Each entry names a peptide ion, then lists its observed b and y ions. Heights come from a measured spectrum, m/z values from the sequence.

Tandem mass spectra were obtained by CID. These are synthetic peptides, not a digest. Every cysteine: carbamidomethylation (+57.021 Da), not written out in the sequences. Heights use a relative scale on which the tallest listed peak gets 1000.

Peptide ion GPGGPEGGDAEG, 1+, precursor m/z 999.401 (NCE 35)
peak 366.1772 / 20 b5
peak 495.2198 / 290 b6
peak 505.1889 / 40 y6
peak 552.2413 / 210 b7
peak 609.2627 / 100 b8
peak 634.2314 / 20 y7
peak 724.2897 / 760 b9
peak 731.2842 / 680 y8
peak 788.3057 / 330 y9
peak 795.3268 / 370 b10
peak 845.3271 / 370 y10
peak 924.3694 / 1000 b11
peak 942.3799 / 160 y11

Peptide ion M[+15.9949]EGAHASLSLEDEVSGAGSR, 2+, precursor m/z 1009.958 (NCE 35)
peak 319.1725 / 32 y3
peak 334.1067 / 42 b3
peak 390.2096 / 147 y4
peak 405.1439 / 53 b4
peak 447.2310 / 137 y5
peak 503.7254 / 53 y10++
peak 507.2397 / 53 b10++
peak 534.2631 / 316 y6
peak 542.2028 / 179 b5
peak 571.7610 / 42 b11++
peak 603.7835 / 11 y12++
peak 613.2399 / 242 b6
peak 629.2744 / 32 b12++
peak 633.3315 / 284 y7
peak 660.3255 / 53 y13++
peak 693.7957 / 21 b13++
peak 700.2719 / 137 b7
peak 703.8416 / 53 y14++
peak 739.3601 / 53 y15++
peak 743.3300 / 32 b14++
peak 762.3741 / 579 y8
peak 786.8459 / 11 b15++
peak 807.8895 / 253 y16++
peak 813.3560 / 200 b8
peak 843.4081 / 74 y17++
peak 850.8752 / 32 b17++
peak 871.9188 / 263 y18++
peak 877.4010 / 263 y9
peak 879.3860 / 53 b18++
peak 900.3880 / 137 b9
peak 922.9020 / 32 b19++
peak 936.4401 / 137 y19++
peak 1013.4720 / 11 b10
peak 1119.5277 / 379 y11
peak 1142.5146 / 158 b11
peak 1206.5597 / 1000 y12
peak 1257.5416 / 347 b12
peak 1319.6438 / 284 y13
peak 1386.5842 / 126 b13
peak 1406.6758 / 905 y14
peak 1477.7129 / 674 y15
peak 1485.6526 / 126 b14
peak 1572.6846 / 42 b15
peak 1614.7719 / 179 y16
peak 1629.7061 / 42 b16
peak 1685.8090 / 11 y17
peak 1700.7432 / 84 b17
peak 1844.7968 / 11 b19

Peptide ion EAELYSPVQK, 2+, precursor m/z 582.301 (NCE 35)
peak 201.0870 / 20 b2
peak 275.1714 / 20 y2
peak 330.1296 / 90 b3
peak 417.7396 / 20 y7++
peak 443.2137 / 100 b4
peak 471.2926 / 290 y4
peak 482.2609 / 30 y8++
peak 558.3246 / 1000 y5
peak 606.2770 / 160 b5
peak 693.3090 / 90 b6
peak 721.3879 / 650 y6
peak 834.4720 / 150 y7
peak 889.4302 / 10 b8
peak 963.5146 / 60 y8
peak 1017.4888 / 70 b9

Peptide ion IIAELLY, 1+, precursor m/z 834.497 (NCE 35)
peak 295.1652 / 10 y2
peak 427.2551 / 220 b4
peak 537.2919 / 30 y4
peak 540.3392 / 710 b5
peak 608.3290 / 120 y5
peak 653.4232 / 1000 b6

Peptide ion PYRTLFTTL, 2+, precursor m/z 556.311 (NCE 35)
peak 233.1496 / 318 y2
peak 259.6397 / 24 b4++
peak 261.1234 / 47 b2
peak 316.1818 / 82 b5++
peak 334.1973 / 106 y3
peak 389.7159 / 118 b6++
peak 417.2245 / 235 b3
peak 426.2529 / 141 y7++
peak 440.2398 / 247 b7++
peak 481.2657 / 1000 y4
peak 490.7636 / 812 b8++
peak 507.7846 / 94 y8++
peak 518.2722 / 200 b4
peak 594.3497 / 35 y5
peak 631.3562 / 376 b5
peak 695.3974 / 59 y6
peak 778.4246 / 788 b6
peak 851.4985 / 188 y7
peak 879.4723 / 706 b7
peak 980.5200 / 235 b8
peak 1014.5618 / 35 y8

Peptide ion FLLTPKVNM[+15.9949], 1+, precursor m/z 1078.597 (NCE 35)
peak 379.1646 / 20 y3
peak 475.2915 / 40 b4
peak 507.2596 / 50 y4
peak 604.3123 / 1000 y5
peak 700.4392 / 90 b6
peak 705.3600 / 200 y6
peak 799.5076 / 800 b7
peak 818.4440 / 120 y7
peak 913.5505 / 550 b8
peak 931.5281 / 30 y8

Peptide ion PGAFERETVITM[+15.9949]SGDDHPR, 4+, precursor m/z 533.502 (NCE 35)
peak 155.0815 / 11 b2
peak 175.1190 / 54 y1
peak 205.1190 / 76 y3++
peak 213.7664 / 22 y5+++
peak 226.1186 / 43 b3
peak 232.7735 / 11 y6+++
peak 262.6324 / 76 y4++
peak 272.1717 / 207 y2
peak 320.1459 / 22 y5++
peak 329.6690 / 33 b6++
peak 344.4785 / 33 y9+++
peak 348.6566 / 54 y6++
peak 373.1870 / 43 b4
peak 382.1732 / 11 y10+++
peak 392.1726 / 98 y7++
peak 394.1903 / 22 b7++
peak 409.2306 / 98 y3
peak 415.1960 / 22 y11+++
peak 444.7141 / 185 b8++
peak 448.8786 / 33 y12+++
peak 465.6903 / 65 y8++
peak 491.8928 / 33 y13+++
peak 494.2484 / 239 b9++
peak 502.2296 / 98 b5
peak 516.2142 / 359 y9++
peak 524.2576 / 1000 y4
peak 543.9265 / 33 y14+++
peak 550.7904 / 141 b10++
peak 572.7562 / 152 y10++
peak 586.9407 / 76 y15+++
peak 601.3142 / 87 b11++
peak 620.6125 / 76 b17+++
peak 622.2904 / 54 y11++
peak 635.9635 / 87 y16+++
peak 639.2845 / 174 y5
peak 652.9634 / 65 b18+++
peak 658.3307 / 54 b6
peak 659.6425 / 239 y17+++
peak 672.8143 / 141 y12++
peak 674.8319 / 65 b12++
peak 678.6497 / 543 y18+++
peak 696.3060 / 120 y6
peak 718.3480 / 87 b13++
peak 737.3356 / 33 y13++
peak 746.8586 / 11 b14++
peak 783.3380 / 163 y7
peak 787.3734 / 11 b7
peak 804.3721 / 54 b15++
peak 861.8856 / 54 b16++
peak 888.4210 / 22 b8
peak 930.3734 / 22 y8
peak 953.4416 / 33 y16++
peak 987.4894 / 43 b9
peak 988.9601 / 22 y17++
peak 1031.4211 / 22 y9
peak 1100.5735 / 22 b10

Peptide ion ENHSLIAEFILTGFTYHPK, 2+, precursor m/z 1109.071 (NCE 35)
peak 381.1517 / 90 b3
peak 468.1837 / 50 b4
peak 544.2878 / 30 y4
peak 581.2678 / 160 b5
peak 634.3377 / 10 b11++
peak 645.3355 / 180 y5
peak 662.3585 / 10 y11++
peak 684.8615 / 20 b12++
peak 694.3519 / 370 b6
peak 713.3723 / 20 b13++
peak 765.3890 / 180 b7
peak 792.4039 / 110 y6
peak 849.4254 / 680 y7
peak 894.4316 / 310 b8
peak 918.9620 / 130 b16++
peak 950.4730 / 730 y8
peak 987.4915 / 1000 b17++
peak 1036.0178 / 80 b18++
peak 1041.5000 / 370 b9
peak 1044.5493 / 100 y18++
peak 1063.5571 / 720 y9
peak 1154.5841 / 450 b10
peak 1176.6411 / 410 y10
peak 1267.6681 / 450 b11
peak 1323.7096 / 510 y11
peak 1368.7158 / 300 b12
peak 1425.7373 / 30 b13
peak 1452.7522 / 420 y12
peak 1523.7893 / 950 y13
peak 1572.8057 / 140 b14
peak 1636.8734 / 430 y14
peak 1673.8534 / 40 b15
peak 1749.9574 / 130 y15
peak 1836.9895 / 140 y16
peak 1974.0483 / 200 y17

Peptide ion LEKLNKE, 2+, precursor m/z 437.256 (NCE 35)
peak 148.0604 / 133 y1
peak 243.1339 / 533 b2
peak 276.1554 / 133 y2
peak 316.1923 / 267 y5++
peak 363.7291 / 600 b6++
peak 371.2289 / 400 b3
peak 380.7136 / 867 y6++
peak 390.1983 / 267 y3
peak 484.3130 / 333 b4
peak 503.2824 / 600 y4
peak 598.3559 / 200 b5
peak 631.3774 / 1000 y5
peak 726.4509 / 200 b6
peak 760.4199 / 200 y6